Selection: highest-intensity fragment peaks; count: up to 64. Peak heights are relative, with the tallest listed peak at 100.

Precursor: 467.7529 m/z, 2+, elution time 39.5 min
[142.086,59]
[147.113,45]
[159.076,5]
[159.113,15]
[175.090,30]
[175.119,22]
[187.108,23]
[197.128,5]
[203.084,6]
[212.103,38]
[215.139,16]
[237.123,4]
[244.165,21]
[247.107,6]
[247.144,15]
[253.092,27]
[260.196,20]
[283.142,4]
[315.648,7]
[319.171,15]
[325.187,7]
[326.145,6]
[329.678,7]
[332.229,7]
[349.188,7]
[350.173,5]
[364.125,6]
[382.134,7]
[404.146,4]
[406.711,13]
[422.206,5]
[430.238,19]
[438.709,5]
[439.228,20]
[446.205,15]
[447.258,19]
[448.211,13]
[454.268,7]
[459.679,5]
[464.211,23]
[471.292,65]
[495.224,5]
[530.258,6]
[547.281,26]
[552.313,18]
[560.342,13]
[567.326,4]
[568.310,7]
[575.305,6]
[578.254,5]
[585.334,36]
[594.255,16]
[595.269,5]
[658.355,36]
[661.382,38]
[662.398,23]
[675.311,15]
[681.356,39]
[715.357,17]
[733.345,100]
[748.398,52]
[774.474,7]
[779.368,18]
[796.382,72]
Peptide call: K[Carboxymethyl]YNPNLK, 75%
Matched peaks: y1 147.11, a1 159.11, y2 260.20, internal PNL 325.19, internal NPN 326.15, b2 350.17, internal NPNL 439.23, b3-H2O 446.21, y4-NH3 454.27, b3 464.21, y4 471.29, y5-NH3 568.31, y5 585.33, b5 675.31, y6 748.40

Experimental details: Conditions of this sample: organism: Bdellovibrio bacteriovorus; material: cells; extract: whole cell extract; method: Q Exactive, HCD, 120 min gradient. Digest: trypsin. Fragmentation type: HCD.